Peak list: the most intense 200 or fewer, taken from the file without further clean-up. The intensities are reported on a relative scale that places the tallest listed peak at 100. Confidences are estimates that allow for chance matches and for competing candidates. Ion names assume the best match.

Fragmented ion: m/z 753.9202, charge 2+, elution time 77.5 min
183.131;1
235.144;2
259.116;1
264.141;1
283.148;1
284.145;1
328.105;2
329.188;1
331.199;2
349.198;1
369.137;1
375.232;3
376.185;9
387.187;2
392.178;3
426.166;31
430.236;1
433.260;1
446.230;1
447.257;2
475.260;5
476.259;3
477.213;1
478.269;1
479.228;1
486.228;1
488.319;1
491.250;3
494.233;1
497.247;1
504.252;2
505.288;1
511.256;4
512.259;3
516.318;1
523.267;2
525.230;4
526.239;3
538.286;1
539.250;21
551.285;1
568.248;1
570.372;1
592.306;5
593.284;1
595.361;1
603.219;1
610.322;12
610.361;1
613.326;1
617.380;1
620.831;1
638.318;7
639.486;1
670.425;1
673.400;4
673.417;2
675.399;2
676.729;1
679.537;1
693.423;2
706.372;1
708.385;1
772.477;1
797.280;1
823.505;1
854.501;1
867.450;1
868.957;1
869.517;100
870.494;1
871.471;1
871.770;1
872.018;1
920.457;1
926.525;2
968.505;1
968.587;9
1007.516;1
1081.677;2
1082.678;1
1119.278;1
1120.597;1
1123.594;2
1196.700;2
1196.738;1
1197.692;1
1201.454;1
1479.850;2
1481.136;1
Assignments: 375.232 -> y3, 488.319 -> y4, 673.400 -> y6, 869.517 -> y8, 968.587 -> y9, 1081.677 -> y10, 1196.700 -> y11, 426.166 -> b3, 539.250 -> b4, 638.318 -> b5, 511.256 -> a4, 610.322 -> a5, 376.185 -> internal-FDL, 1082.678 -> y10 iso1
Best hit: YFDLVPVGQLVTR
How sure: 99%
Chemical formula: C71H111N17O19 | Monoisotopic mass: 1505.8242 Da | Mass error: +1.1 ppm | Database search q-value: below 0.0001

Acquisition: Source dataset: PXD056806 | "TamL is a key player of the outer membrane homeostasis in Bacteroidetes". Sample from Flavobacterium johnsoniae. Recorded for this sample: medium: CYE medium. Enzyme used for proteolysis: trypsin. Data were collected on timsTOF Pro.